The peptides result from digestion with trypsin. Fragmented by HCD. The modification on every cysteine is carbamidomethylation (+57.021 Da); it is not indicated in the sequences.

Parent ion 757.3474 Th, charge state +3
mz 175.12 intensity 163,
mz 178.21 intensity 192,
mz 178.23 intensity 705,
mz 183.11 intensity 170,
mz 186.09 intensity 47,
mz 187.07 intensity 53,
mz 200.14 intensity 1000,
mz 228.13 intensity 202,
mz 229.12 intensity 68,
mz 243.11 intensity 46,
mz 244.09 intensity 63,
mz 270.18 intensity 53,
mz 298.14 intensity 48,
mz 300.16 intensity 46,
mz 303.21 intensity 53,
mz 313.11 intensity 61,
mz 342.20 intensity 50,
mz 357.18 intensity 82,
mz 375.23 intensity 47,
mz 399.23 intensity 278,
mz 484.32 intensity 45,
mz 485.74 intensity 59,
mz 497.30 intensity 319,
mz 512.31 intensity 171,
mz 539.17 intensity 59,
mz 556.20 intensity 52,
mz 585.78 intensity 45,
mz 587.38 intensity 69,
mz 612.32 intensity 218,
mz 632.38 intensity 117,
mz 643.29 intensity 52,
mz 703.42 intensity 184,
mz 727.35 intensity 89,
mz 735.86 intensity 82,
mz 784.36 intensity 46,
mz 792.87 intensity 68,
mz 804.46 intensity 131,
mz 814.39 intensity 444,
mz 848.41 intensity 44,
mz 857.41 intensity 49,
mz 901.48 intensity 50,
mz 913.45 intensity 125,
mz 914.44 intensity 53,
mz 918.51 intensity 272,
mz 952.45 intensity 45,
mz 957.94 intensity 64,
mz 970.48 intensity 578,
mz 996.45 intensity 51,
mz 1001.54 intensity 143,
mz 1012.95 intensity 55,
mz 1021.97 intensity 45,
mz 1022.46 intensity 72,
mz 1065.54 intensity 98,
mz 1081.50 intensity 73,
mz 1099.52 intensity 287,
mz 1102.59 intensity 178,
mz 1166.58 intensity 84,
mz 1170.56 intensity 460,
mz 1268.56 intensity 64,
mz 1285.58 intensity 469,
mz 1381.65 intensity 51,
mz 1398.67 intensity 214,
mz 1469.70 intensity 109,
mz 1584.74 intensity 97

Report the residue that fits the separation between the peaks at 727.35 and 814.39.
The separation is 87.04, consistent with serine (S) at residue mass 87.03.

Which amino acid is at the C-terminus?
Arginine, symbol R.

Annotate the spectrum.
a2+ = 200.14; y9+ = 970.48; y12+ = 1285.58; y11+ = 1170.56; y7+ = 814.39; y4+ = 497.30; y10+ = 1099.52; y5+ = 612.32; y13+ = 1398.67; b2+ = 228.13; y1+ = 175.12; y8+ = 913.45; y14+ = 1469.70; y15+ = 1584.74; y6+ = 727.35; b3+ = 357.18; y10-H2O+ = 1081.50; y19++ isotope = 1022.46; internal LD = 229.12; y15++ = 792.87; y12-NH3+ = 1268.56; internal QD = 244.09; y9++ = 485.74; y19-H2O++ = 1012.95; y2+ = 303.21; internal DA = 187.07; y12++ = 643.29; y13-NH3+ = 1381.65; internal NQ = 243.11; y15-NH3++ = 784.36; internal DAL = 300.16; y11++ = 585.78; y19++ = 1021.97

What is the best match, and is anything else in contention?
- NIESNQDALDAEGVSDDGHKR (99%)

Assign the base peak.
m/z 200.14 = a2+; the first 2 residues (NI), charge 1+, minus CO.